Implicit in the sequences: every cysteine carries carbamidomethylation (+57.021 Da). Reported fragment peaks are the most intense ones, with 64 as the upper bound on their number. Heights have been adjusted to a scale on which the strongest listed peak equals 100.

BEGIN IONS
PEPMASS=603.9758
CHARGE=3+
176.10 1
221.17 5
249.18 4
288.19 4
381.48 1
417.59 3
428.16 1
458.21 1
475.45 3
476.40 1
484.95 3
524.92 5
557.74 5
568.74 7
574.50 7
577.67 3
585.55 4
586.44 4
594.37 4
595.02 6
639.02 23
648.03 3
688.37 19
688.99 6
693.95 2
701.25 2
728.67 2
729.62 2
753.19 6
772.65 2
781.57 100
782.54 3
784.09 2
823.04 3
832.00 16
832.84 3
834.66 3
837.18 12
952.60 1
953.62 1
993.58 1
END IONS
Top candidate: FTGEVEVVDGGFRVNGK
P(correct): 0.99
Other possibilities: none close
Intensity explained: 67%
Bonds covered: 8 of 16
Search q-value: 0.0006
Neutral mass: 1808.906 Da
Fragment ions: b2 249.18, b3-18 288.19, y9^2 475.45, y10^2 524.92, y11^2 574.50, y12^2 639.02, y13^2 or b13-18^2 688.37, y14^2 753.19, y15^2 781.57, y16^2 832.00, y8 834.66

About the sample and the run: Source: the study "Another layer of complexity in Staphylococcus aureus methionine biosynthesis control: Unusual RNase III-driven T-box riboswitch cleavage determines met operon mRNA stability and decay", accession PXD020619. Taxonomy: Staphylococcus aureus subsp. aureus str. Newman. Conditions of this sample: strain: Newman; material: cells; medium: chemically defined medium without methionine; treatment: methionine addition after methionine deprivation; dose: 10 mM methionine. Cleaved with trypsin. Fragment masses are of low resolution, good to about 0.5 m/z.